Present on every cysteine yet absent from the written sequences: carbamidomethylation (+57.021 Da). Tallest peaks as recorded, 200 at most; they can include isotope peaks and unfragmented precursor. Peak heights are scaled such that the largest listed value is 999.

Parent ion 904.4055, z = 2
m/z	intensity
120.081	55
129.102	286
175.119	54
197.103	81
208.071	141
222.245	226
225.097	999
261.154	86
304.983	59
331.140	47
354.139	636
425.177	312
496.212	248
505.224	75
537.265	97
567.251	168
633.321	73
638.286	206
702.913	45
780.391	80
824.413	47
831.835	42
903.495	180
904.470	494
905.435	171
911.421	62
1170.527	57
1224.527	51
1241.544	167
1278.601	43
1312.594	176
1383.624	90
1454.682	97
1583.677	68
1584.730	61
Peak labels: 120.081 -> imm(F); 129.102 -> y1-18; 197.103 -> a2; 225.097 -> b2; 261.154 -> y2; 331.140 -> AMQ internal; 354.139 -> b3; 425.177 -> b4; 496.212 -> b5; 505.224 -> y4; 567.251 -> b6; 633.321 -> y5; 638.286 -> b7; 780.391 -> y6; 911.421 -> y7; 1170.527 -> y9; 1224.527 -> y10-17; 1241.544 -> y10; 1312.594 -> y11; 1383.624 -> y12; 1454.682 -> y13
Peptide call: SHEAAAAMQMFKDENK
Conf.: very high
Next best: -
Molecular formula: C75H118N22O26S2 | Monoisotopic mass: 1806.8029 Da | Precursor error: -3.6 ppm | Bonds covered: 11 of 15 | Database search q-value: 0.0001 | Protein match: Synaptonemal complex central element protein 1 (Syce1, Q9D495) | Residues: 235-250 | Precursor neutral mass: 1806.796 Da | Stretches of unproven order: S1-H2, M8-Q9, D13-E14, N15-K16

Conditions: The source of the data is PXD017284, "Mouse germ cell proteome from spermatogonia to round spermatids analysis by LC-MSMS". The biological material was derived from Mus musculus. The enzyme used for digestion was trypsin. The instrument was Q Exactive HF, and the fragmentation method was HCD.